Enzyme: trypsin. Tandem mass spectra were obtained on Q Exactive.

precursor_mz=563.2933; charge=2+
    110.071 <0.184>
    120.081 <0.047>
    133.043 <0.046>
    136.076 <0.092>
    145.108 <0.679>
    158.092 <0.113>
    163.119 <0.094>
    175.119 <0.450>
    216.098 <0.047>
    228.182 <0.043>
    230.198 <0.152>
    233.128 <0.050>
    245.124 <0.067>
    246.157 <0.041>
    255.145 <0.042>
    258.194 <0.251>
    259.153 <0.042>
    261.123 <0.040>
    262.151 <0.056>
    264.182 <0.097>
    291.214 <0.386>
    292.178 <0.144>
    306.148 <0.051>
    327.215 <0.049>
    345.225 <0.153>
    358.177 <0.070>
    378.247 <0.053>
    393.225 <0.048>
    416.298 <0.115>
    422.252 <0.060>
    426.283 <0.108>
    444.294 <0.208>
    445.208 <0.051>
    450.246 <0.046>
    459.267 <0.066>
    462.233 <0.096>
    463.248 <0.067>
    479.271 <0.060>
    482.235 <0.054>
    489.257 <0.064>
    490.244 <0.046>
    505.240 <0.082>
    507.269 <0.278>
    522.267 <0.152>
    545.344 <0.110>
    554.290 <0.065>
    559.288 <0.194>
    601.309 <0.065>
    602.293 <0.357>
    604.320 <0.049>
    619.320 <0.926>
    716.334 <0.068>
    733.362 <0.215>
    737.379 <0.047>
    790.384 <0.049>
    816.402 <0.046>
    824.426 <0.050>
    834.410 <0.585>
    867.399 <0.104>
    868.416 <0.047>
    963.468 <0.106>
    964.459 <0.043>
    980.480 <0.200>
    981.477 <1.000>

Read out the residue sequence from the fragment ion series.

The precursor ion at m/z 563.2933 carries charge 2+, so its neutral mass is 1124.572 Da.

y series, read from the C-terminus, beginning at water plus a proton (19.018):
y1 175.119: +156.101 = R
y2 262.151: +87.032 = S
y4 522.267: +260.116 = a gap that may be L/I + M(+15.99), or P + Y (this step gives no order)
y5 619.320: +97.053 = P
y6 733.362: +114.042 = N
y7 834.410: +101.048 = T
Interval from the last y ion to the full peptide (MH+): 291.17 = F with the terminal +144.10

b ladder from the N-terminus, baseline proton = 1.007:
b1 292.178: +291.171 = F with the terminal +144.10
b2 393.225: +101.047 = T
b3 507.269: +114.044 = N
b4 604.320: +97.051 = P

Together the steps give [iTRAQ4plex]-FTNP[260.116]SR, with each open stretch written as its mass.

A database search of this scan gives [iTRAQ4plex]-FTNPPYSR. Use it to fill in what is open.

260.116: PY, 260.116 by calculation
The whole peptide comes to 1124.574 Da, against 1124.572 measured.

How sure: near certain, 99%
Peak labels: {"120.081": "imm F", "136.076": "imm Y", "145.108": "whole tag", "158.092": "y1-17", "175.119": "y1", "216.098": "int TN", "233.128": "int PY-28", "245.124": "y2-17", "261.123": "int PY", "262.151": "y2", "264.182": "a1", "292.178": "b1", "358.177": "y6-18^2+", "393.225": "b2", "445.208": "int PPYS", "479.271": "a3", "489.257": "b3-18", "490.244": "b3-17", "505.240": "y4-17", "507.269": "b3", "522.267": "y4", "554.290": "precursor-18^2+", "601.309": "y5-18", "602.293": "y5-17", "604.320": "b4", "619.320": "y5", "716.334": "y6-17", "733.362": "y6", "816.402": "y7-18", "834.410": "y7"}